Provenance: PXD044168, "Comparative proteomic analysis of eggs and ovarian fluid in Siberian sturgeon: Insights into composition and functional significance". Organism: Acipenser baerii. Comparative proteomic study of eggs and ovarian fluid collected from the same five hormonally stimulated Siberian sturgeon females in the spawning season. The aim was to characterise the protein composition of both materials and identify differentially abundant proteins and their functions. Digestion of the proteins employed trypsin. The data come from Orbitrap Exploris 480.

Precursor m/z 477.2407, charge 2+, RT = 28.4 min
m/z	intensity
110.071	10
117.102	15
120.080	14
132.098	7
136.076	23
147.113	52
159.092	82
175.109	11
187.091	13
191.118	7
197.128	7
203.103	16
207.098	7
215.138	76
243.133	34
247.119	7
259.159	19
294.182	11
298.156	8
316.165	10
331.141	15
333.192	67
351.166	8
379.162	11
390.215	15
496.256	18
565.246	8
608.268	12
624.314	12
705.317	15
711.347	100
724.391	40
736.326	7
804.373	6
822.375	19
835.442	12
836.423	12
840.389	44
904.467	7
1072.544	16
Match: LESGAYWK, 99%
PTMs: none; Monoisotopic mass: 952.4654 Da; Explained intensity: 63%; Bonds covered: 6 of 7; Observed mass: 952.467 Da
Peak identities:
110.071	10	?
117.102	15	?
120.080	14	?
132.098	7	?
136.076	23	imm. Y
147.113	52	y_1
159.092	82	imm. W
175.109	11	?
187.091	13	?
191.118	7	?
197.128	7	?
203.103	16	?
207.098	7	?
215.138	76	a_2
243.133	34	b_2
247.119	7	?
259.159	19	?
294.182	11	?
298.156	8	?
316.165	10	y_2-17
331.141	15	?
333.192	67	y_2
351.166	8	?
379.162	11	internal SGAY
390.215	15	?
496.256	18	y_3
565.246	8	?
608.268	12	?
624.314	12	y_5
705.317	15	?
711.347	100	y_6
724.391	40	?
736.326	7	?
804.373	6	?
822.375	19	y_7-18
835.442	12	?
836.423	12	?
840.389	44	y_7
904.467	7	?
1072.544	16	?